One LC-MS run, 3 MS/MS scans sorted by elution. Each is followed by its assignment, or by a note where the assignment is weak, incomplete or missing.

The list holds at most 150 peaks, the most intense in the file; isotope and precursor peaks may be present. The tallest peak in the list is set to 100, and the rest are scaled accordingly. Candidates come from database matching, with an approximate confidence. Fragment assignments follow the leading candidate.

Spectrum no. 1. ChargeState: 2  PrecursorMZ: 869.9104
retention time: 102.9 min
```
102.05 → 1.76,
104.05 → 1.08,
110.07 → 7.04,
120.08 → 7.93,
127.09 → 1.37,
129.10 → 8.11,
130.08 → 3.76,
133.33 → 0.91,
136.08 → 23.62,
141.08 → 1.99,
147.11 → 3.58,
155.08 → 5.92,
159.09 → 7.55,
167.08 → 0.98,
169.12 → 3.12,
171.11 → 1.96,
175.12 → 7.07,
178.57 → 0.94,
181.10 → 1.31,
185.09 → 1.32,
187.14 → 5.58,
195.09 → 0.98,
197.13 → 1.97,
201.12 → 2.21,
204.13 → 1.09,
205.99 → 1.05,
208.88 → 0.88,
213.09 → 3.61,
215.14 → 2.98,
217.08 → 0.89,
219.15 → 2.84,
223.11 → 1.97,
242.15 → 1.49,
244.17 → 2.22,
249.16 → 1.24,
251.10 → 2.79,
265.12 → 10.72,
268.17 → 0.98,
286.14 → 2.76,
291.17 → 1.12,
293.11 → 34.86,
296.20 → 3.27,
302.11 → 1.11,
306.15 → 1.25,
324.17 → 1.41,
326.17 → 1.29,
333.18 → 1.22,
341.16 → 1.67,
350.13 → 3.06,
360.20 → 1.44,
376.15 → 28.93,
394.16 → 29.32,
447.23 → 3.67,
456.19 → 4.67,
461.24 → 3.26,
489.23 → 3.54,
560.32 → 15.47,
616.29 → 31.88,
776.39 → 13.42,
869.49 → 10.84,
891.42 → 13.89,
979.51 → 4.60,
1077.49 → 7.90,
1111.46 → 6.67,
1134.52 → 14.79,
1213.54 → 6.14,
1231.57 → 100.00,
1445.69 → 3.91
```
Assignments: y1 +R = 175.12 | y3 +NA = 360.20 | y4 +S = 447.23 | y5 +I = 560.32 | y7 +TD = 776.39 | y8 +D = 891.42 | y9 +W = 1077.49 | y10 +G = 1134.52 | y11 +P = 1231.57 | y11 2+ = 616.29 | y13 +TL = 1445.69 | b2 +YE = 293.11 | b3 +T = 394.16 | b3-H2O = 376.15 | b4-H2O = 489.23 | a2 = 265.12 | int. PG-CO = 127.09 | int. PG = 155.08 | int. TL-H2O = 197.13 | int. IS = 201.12 | int. TL = 215.14 | int. DT = 217.08 | int. LPG = 268.17 | int. WD = 302.11 | int. PGW = 341.16 | int. PGWD = 456.19 | imm Y = 136.08 | imm W = 159.09
ID: YETLPGWDTDISNAR as its M+1 isotope (prob. 99%)

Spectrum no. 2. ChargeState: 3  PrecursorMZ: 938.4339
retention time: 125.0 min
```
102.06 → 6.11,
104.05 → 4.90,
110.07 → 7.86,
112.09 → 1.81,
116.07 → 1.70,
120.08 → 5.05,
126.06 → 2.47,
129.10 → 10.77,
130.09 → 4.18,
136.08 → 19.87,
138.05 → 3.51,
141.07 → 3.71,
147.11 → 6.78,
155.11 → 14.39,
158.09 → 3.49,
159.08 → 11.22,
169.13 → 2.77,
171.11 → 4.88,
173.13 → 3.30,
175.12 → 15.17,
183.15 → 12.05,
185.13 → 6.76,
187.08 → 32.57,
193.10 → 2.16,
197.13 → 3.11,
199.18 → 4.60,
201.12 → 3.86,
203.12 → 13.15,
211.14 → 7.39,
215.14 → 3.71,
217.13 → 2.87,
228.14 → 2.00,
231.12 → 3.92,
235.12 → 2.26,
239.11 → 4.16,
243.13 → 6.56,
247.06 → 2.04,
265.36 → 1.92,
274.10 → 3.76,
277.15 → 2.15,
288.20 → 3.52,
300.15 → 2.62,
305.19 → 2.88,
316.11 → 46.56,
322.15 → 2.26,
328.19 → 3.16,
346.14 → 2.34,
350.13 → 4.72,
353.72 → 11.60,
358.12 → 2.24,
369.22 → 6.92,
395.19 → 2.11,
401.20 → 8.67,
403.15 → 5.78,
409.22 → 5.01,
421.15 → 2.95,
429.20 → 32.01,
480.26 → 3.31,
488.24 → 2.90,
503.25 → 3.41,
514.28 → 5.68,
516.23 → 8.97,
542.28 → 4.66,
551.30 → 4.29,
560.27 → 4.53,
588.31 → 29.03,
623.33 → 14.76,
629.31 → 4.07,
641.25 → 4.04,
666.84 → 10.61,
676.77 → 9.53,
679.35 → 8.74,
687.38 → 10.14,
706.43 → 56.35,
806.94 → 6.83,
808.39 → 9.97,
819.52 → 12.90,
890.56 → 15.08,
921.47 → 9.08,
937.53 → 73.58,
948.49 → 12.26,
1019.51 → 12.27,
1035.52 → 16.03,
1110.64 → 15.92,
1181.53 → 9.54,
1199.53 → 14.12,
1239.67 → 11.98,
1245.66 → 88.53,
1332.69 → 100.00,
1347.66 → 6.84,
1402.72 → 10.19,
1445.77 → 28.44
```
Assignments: y1 +R = 175.12 | y6 = 588.31 | y7 +V = 687.38 | y9 +NF = 948.49 | y10 +A = 1019.51 | y14 = 1347.66 | b12 2+ = 641.25 | b13 2+ +A = 676.77 | y1-NH3 = 158.09 | y8-NH3 2+ = 409.22 | b4-H2O = 421.15 | a1 = 102.06 | a2 = 239.11 | imm H = 110.07 | imm R-NH3 = 112.09 | imm F = 120.08
ID: EHGDPGAEDEPFALGAEAANFVPASASR as its M+1 isotope (prob. 75%)

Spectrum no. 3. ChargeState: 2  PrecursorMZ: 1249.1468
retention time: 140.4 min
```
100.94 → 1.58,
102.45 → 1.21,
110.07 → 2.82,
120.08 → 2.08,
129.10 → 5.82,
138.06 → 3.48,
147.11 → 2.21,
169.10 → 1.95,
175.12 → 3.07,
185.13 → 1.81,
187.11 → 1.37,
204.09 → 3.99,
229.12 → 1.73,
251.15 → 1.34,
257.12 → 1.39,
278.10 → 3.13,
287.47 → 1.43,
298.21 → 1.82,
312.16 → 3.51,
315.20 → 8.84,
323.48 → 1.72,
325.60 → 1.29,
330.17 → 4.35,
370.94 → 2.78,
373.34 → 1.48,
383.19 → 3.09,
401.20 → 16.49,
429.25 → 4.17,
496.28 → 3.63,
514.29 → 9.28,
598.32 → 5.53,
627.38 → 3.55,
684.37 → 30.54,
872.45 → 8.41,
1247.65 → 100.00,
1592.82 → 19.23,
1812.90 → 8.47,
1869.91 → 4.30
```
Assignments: y1 +K = 147.11 | y3 +PA = 315.20 | y4 +N = 429.25 | y7 +PSA = 684.37 | y16 = 1592.82 | y18 +C(mmts)K = 1869.91 | b3 +DTI = 330.17 | b4 +A = 401.20 | b5 +L = 514.29 | b6 +L = 627.38 | b17 = 1812.90 | y1-H2O = 129.10 | b3-H2O = 312.16 | b4-H2O = 383.19 | b5-H2O = 496.28 | int. IA = 185.13 | int. NAA = 257.12 | int. C(mmts)K = 278.10 | int. IAL = 298.21
ID: DTIALLC(mmts)KPEAELNAAIPSANPAK as its M+1 isotope (prob. 90%)

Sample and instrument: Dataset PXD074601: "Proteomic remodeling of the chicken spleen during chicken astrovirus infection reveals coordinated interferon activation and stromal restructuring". Sample: Gallus gallus. Conditions of this sample: strain: specific-pathogen-free White Leghorn; material: spleen; time: 4 days post-infection. Proteins were proteolysed with trypsin. Run on Q Exactive.